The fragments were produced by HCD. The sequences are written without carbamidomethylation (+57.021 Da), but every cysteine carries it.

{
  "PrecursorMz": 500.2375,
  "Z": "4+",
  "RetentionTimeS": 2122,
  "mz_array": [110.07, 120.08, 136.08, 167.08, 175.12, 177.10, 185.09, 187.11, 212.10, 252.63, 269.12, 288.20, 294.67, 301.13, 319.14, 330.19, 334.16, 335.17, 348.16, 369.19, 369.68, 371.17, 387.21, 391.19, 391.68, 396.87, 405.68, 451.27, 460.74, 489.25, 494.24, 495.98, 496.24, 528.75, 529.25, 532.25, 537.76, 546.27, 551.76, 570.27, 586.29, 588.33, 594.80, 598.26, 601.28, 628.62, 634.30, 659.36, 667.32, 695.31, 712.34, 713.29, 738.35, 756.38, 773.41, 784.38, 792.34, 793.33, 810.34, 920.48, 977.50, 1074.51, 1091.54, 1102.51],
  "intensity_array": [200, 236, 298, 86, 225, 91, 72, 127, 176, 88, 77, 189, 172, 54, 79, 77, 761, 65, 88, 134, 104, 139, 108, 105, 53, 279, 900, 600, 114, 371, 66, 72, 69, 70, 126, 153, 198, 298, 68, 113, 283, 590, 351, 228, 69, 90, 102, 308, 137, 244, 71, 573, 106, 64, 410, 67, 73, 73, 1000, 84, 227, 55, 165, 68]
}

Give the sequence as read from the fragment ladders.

With a charge of 4+, the precursor at m/z 500.2375 amounts to 1996.921 Da as a neutral molecule.

y ions: C-terminus first, starting mass water plus a proton (19.018):
y1 175.12: +156.10 = R
y2 288.20: +113.08 = L/I
y3 451.27: +163.07 = Y
y4 588.33: +137.06 = H
y5 659.36: +71.03 = A
y6 773.41: +114.05 = N
y7 920.48: +147.07 = F
y8 977.50: +57.02 = G
y9 1091.54: +114.04 = N
From the final y ion to the full peptide (MH+): 906.39 = a stretch of undetermined residues

Beginning at a proton (1.007), read the b ions from the N-terminus:
b(n) 369.19: +368.18 = a stretch of undetermined residues
b(n) 532.25: +163.06 = Y
b(n) 695.31: +163.06 = Y
b(n) 810.34: +115.03 = D

b 810.34 plus y 1091.54 differs from the neutral mass plus two protons by 97.06 = P

These singly charged ions give only part of the sequence: {368.18}YYDPNGFNAHYLR. Each L may be isoleucine.

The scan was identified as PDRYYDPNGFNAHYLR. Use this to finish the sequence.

Gap 368.18 -> PDR (368.181)
Calculated mass 1996.918 Da; observed 1996.921 Da.

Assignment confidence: almost certain
Fragment assignments: 175.12 is y1, 288.20 is y2, 451.27 is y3, 588.33 is y4, 294.67 is y4(2+), 659.36 is y5, 330.19 is y5(2+), 773.41 is y6, 387.21 is y6(2+), 920.48 is y7, 460.74 is y7(2+), 977.50 is y8, 489.25 is y8(2+), 1091.54 is y9, 546.27 is y9(2+), 594.80 is y10(2+), 396.87 is y10(3+), 634.30 is y15(3+), 369.19 is b3, 532.25 is b4, 695.31 is b5, 348.16 is b5(2+), 810.34 is b6, 405.68 is b6(2+), 756.38 is y6-NH3, 1074.51 is y9-NH3, 537.76 is y9-NH3(2+), 586.29 is y10-NH3(2+), 792.34 is b6-H2O, 185.09 is a2, 667.32 is a5, 495.98 is parent-NH3(4+), 212.10 is internal PN, 269.12 is internal PNG, 301.13 is internal HY, 319.14 is internal NGF, 598.26 is internal DRYY, 601.28 is internal PNGFNA, 110.07 is immonium H, 120.08 is immonium F, 136.08 is immonium Y